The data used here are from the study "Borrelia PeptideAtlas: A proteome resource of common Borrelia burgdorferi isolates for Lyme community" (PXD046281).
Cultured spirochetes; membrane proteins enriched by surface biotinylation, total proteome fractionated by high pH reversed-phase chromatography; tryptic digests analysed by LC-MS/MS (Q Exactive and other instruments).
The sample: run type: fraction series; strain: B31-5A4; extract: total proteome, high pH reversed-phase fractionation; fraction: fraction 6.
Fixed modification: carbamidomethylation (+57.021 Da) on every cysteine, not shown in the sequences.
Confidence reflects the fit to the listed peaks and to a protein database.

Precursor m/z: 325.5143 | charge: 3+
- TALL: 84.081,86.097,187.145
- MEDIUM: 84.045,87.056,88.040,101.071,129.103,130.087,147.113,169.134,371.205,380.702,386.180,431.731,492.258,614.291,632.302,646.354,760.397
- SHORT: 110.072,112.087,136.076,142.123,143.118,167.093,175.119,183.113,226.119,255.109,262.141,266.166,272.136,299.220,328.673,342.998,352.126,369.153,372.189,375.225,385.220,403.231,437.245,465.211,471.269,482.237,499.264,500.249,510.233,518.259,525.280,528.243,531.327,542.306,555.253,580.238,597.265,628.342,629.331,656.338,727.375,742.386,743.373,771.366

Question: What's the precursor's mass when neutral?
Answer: 973.521 Da, the result of (m/z minus 1.00728) times 3.

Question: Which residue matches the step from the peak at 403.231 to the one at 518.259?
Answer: Taking the difference yields 115.028, in agreement with asparagine (N) with deamidation, residue mass 115.027.

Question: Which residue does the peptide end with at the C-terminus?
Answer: Arginine, symbol R.

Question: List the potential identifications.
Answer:
  TINKN[Deamidated]N[Deamidated]IR 0.95

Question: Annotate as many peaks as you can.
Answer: imm. L/I 86.097, a2 187.145, imm. K-NH3 84.081, y6 760.397, y5 646.354, y6^2 380.702, imm. N 87.056, y4-H2O 500.249, y6-NH3 743.373, y3-H2O 385.220, y4 518.259, y6-NH3^2 372.189, y1 175.119, y7^2 437.245, imm. R-NH3 112.087, y5-NH3 629.331, y3 403.231

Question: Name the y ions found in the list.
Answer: y1, y3, y4, y5, y6 and y7.

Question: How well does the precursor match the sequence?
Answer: Theoretical m/z = 325.5137, thus error = +1.9 ppm.

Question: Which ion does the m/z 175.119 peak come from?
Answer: The ion observed at m/z 175.119 is y1. It represents the last residue (R), charge 1+.